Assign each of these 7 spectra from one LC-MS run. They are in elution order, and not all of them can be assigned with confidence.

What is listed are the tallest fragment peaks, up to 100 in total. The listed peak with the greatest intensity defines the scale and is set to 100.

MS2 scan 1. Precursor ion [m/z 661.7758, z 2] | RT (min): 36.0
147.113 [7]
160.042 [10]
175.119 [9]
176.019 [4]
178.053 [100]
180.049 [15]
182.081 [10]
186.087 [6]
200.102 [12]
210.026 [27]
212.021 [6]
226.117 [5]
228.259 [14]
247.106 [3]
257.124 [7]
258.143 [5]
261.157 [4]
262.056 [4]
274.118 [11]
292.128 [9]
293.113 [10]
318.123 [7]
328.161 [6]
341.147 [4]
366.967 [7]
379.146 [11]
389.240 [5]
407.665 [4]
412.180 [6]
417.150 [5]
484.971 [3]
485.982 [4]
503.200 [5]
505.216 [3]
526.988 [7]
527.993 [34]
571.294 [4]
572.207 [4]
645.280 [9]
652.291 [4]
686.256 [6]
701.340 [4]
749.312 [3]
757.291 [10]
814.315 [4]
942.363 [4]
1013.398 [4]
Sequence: DPQAC(+57.02)NAGQAQY
P(correct): 90%
PTMs: carbamidomethylation on C5
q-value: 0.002
Observed mass: 1321.537 Da
Order not fixed by the main ion series: D1-Q3
Interpreted peaks: 293.11 y2-17, 757.29 b7, 182.08 y1, 292.13 y2-18, 412.18 b4, 686.26 b6, 572.21 b5, 341.15 b3, 942.36 b9, 1013.40 b10, 814.32 b8

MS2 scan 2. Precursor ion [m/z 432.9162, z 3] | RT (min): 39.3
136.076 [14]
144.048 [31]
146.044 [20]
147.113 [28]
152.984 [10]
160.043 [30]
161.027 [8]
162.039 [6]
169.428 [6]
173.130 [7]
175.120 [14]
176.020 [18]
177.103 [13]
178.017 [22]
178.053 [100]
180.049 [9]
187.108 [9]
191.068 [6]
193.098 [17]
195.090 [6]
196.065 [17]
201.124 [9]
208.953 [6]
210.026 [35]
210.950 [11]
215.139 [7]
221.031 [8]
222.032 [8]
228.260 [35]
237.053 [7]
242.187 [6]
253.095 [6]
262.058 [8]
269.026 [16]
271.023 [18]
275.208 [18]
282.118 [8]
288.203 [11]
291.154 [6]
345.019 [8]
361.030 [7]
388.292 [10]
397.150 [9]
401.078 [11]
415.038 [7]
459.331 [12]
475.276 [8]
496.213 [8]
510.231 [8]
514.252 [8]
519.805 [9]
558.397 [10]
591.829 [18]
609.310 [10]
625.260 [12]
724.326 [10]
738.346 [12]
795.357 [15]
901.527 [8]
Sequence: LSGHDVEVAIKK selected as M+1
P(correct): 99%
PTMs: none
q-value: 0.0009
Observed mass: 1295.727 Da (M+1 peak)
Order not fixed by the main ion series: V6-E7
Interpreted peaks: 147.11 y1, 591.83 y11(2+), 275.21 y2, 738.35 b7, 459.33 y4, 558.40 y5, 388.29 y3, 201.12 b2, 519.81 y9(2+), 510.23 b5, 901.53 y8, 173.13 a2

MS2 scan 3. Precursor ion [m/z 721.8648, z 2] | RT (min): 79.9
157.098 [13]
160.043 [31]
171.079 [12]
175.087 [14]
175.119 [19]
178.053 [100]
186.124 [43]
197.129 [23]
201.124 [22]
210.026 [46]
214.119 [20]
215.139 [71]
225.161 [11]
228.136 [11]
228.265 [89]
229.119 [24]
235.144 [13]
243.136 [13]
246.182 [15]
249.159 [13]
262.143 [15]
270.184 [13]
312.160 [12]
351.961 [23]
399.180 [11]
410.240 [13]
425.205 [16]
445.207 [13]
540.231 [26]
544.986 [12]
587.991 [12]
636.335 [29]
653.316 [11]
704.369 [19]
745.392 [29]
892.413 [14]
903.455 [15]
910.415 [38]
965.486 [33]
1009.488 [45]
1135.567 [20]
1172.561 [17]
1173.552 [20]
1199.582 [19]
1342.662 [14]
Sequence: VGLYVEQLDYDK selected as M+1
P(correct): 99%
PTMs: none
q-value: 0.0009
Observed mass: 1441.715 Da (M+1 peak)
Order not fixed by the main ion series: E6-Q7, D11-K12
Interpreted peaks: 1009.49 y8, 910.42 y7, 540.23 y4, 1172.56 y9, 425.21 y3, 262.14 y2, 892.41 y7-18, 1342.66 y11, 157.10 b2, 270.18 b3, 653.32 y5

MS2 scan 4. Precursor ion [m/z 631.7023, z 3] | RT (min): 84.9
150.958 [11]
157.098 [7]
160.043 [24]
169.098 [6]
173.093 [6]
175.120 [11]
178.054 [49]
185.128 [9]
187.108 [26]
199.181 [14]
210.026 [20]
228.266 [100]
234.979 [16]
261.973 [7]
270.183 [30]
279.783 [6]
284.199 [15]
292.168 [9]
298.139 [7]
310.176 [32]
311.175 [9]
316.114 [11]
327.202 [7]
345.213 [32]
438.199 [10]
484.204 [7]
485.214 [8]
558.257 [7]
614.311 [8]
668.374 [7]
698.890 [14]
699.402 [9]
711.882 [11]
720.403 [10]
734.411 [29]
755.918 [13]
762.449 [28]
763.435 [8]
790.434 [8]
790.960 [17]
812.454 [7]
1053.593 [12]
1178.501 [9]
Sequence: VGLLASGAK(+43.01)YKPILEYK
P(correct): 35%
Observed mass: 1892.085 Da
Interpreted peaks: 310.18 y2, 270.18 b3, 762.45 y6, 284.20 int(GLL), 755.92 y13(2+), 1053.59 y8, 711.88 y12-17(2+), 720.40 y12(2+), 292.17 y2-18, 812.45 y14(2+), 668.37 y11-17(2+), 157.10 b2

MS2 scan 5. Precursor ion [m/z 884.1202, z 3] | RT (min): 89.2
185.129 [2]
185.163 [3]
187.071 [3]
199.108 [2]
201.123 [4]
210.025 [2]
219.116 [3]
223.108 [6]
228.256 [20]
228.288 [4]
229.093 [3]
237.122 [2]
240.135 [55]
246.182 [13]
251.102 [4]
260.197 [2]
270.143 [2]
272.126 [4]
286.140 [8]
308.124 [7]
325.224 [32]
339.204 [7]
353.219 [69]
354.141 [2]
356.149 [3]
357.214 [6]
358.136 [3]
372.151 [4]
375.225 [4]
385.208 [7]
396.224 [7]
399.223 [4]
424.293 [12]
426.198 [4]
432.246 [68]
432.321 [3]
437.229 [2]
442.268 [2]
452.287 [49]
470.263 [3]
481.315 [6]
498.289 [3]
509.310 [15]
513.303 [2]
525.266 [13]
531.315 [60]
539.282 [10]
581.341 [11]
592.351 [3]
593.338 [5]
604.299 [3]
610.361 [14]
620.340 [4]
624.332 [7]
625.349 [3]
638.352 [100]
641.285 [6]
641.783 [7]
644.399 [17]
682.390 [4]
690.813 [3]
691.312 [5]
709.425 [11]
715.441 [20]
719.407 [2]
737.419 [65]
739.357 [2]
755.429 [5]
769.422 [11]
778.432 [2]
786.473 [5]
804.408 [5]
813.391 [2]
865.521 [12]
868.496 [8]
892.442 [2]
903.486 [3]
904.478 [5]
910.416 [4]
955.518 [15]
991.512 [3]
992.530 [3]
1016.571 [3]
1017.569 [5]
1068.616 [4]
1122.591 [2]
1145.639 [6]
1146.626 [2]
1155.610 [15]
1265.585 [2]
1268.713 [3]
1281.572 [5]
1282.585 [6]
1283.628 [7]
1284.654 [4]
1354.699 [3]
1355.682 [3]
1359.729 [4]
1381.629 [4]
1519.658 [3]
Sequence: EGANPGFHEAVGDVISLSVSTPSHLK selected as M+2
P(correct): 90%
PTMs: none
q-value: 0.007
Observed mass: 2649.339 Da (M+2 peak)
Order not fixed by the main ion series: E1-G2, A3-N4, P5-D13, I15-S16, P22-H24, L25-K26
Interpreted peaks: 955.52 y9, 581.34 y5, 769.42 y7, 868.50 y8, 641.78 b13(2+) 13C, 385.21 y7(2+), 1282.59 b13 13C, 641.29 b13(2+), 1281.57 b13, 691.31 b14(2+) 13C, 372.15 b4, 1068.62 y10, 682.39 y6, 690.81 b14(2+), 1268.71 y12, 187.07 b2, 354.14 b4-18, 260.20 y2

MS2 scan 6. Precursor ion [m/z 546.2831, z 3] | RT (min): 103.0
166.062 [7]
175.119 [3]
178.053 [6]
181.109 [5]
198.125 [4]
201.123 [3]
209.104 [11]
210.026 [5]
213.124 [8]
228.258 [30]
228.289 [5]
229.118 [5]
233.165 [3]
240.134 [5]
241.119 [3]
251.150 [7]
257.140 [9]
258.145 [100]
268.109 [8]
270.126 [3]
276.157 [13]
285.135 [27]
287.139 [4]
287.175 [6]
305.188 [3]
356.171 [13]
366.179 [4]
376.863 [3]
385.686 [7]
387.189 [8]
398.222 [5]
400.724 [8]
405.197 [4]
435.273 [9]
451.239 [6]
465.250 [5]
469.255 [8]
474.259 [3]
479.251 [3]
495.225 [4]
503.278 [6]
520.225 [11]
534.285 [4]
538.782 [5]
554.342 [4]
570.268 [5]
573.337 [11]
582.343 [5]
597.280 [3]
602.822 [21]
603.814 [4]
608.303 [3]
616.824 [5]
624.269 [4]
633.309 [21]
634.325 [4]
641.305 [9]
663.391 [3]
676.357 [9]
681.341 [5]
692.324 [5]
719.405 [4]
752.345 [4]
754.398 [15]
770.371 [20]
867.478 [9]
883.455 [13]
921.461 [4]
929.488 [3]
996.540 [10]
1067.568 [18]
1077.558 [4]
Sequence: (+57.02)-DLFHALIHLDEEK
P(correct): 60%
Other candidates: D(+57.02)LFHALIHLDEEK [5%]
Localization is not certain.
Observed mass: 1635.827 Da
Interpreted peaks (first sequence): 258.15 a2, 285.14 int(FH), 602.82 y10(2+), 633.31 y5, 770.37 y6, 1067.57 y9, 754.40 b6, 276.16 y2, 883.46 y7, 356.17 int(FHA), 209.10 int(HA), 520.23 y4, 996.54 y8, 676.36 y11(2+), 257.14 int(FH-28), 641.31 b5, 435.27 int(HALI), 867.48 b7, 469.26 int(LFHA), 387.19 y3-18, 251.15 int(IH), 385.69 y6(2+), 451.24 y11(3+), 570.27 b4, 398.22 int(LFH), 181.11 int(HA-28), 616.82 b10(2+), 229.12 int(LD), 681.34 b11(2+), 405.20 y3, 534.29 y9(2+), 366.18 int(HLD), 752.35 y6-18, 201.12 int(LD-28)

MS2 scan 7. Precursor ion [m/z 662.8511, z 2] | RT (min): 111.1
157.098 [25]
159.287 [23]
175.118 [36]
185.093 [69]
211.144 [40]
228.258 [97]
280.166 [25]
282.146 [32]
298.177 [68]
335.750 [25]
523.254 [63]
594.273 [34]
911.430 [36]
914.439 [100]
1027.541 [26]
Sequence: SPILPFFFGD(+57.02)K
P(correct): 35%
Observed mass: 1323.688 Da
Interpreted peaks: 914.44 y7, 185.09 b2, 298.18 b3, 523.25 y4, 211.14 int(PI), 1027.54 y8, 280.17 b3-18, 157.10 a2

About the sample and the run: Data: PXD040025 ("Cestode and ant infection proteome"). Sample source (organism): Temnothorax nylanderi. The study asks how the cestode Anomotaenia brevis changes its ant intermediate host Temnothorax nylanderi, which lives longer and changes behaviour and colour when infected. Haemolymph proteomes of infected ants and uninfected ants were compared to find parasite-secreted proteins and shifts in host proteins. Digestion enzyme: trypsin. The spectra come from Q Exactive HF, and fragmentation was by HCD.